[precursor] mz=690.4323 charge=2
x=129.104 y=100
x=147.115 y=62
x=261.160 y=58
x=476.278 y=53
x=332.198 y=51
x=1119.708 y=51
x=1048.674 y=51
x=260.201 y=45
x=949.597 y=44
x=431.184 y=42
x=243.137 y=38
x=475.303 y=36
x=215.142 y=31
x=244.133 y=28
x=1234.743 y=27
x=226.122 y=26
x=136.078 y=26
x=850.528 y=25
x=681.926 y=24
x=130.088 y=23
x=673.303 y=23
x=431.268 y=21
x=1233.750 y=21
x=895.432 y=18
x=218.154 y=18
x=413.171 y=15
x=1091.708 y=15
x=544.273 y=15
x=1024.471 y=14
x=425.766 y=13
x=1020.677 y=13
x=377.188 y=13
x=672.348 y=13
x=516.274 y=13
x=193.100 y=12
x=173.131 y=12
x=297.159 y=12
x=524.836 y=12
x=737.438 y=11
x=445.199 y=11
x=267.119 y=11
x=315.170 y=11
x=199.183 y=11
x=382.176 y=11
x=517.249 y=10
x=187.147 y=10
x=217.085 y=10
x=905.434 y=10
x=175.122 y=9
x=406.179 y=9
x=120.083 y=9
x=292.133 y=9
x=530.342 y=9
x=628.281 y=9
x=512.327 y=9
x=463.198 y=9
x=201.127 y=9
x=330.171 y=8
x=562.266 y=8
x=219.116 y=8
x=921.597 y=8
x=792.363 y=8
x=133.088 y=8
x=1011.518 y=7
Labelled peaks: y1 (147.115), y2 (261.160), y3 (332.198), y4 (431.268), y5 (530.342), b4 (512.327), b6 (737.438), b7 (850.528), b7²⁺ (425.766), b8 (949.597), b8²⁺ (475.303), b9 (1048.674), b9²⁺ (524.836), b10 (1119.708), b11 (1233.750), y1-H2O (129.104), y1-NH3 (130.088), y2-NH3 (244.133), y3-NH3 (315.170), a2 (199.183), a8 (921.597), a9 (1020.677), a10 (1091.708), b11 iso1 (1234.743)
Proposed sequence: LLERPQIVVANK (very high, 98%)
Modifications: none; Calculated monoisotopic mass: 1378.8296 Da; Share of listed intensity explained: 52%; Backbone bonds with an ion: 7 of 11; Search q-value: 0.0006; Order taken from the database: L1-R4, P5-Q6

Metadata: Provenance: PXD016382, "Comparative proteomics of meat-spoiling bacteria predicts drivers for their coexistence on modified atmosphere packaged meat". Sample details: material: bacterial cells; medium: meat simulation medium; time: exponential growth phase. Digestion: trypsin. MS2 spectra: HCD, acquired on Q Exactive HF-X.